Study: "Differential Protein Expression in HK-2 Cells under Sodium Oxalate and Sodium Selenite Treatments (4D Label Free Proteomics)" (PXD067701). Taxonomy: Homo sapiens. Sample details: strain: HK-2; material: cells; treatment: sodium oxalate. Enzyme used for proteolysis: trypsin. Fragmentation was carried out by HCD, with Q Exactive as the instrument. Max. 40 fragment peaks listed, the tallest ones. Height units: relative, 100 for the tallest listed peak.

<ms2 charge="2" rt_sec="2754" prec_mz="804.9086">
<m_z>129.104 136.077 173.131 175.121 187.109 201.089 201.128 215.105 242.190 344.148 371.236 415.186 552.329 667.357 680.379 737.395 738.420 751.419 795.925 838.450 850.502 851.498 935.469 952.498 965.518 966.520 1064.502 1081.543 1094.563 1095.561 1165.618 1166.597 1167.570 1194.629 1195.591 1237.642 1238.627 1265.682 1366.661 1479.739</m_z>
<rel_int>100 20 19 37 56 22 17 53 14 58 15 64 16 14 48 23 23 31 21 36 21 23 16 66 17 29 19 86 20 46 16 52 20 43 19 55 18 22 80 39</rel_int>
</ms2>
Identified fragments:
y1	175.121
y6	680.379
y7	751.419
y8	838.450
y9	952.498
y10	1081.543
y11	1194.629
b2	215.105
b3	344.148
b4	415.186
y9-NH3	935.469
y10-NH3	1064.502
a2	187.109
internal EA	201.089
imm. Y	136.077
Peptide call: DVEALENSAGATYIR
Estimated confidence: 0.99
Calculated mass: 1607.7791 Da
Matched intensity: 47%
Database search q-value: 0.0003
Protein match: Signal recognition particle subunit SRP72 (SRP72, O76094)
Residues: 517-531
Protein's organism: Homo sapiens
Precursor neutral mass: 1607.803 Da
Termini: one end was not made by the enzyme
Order not shown by the fragments: D1-V2, G10-I14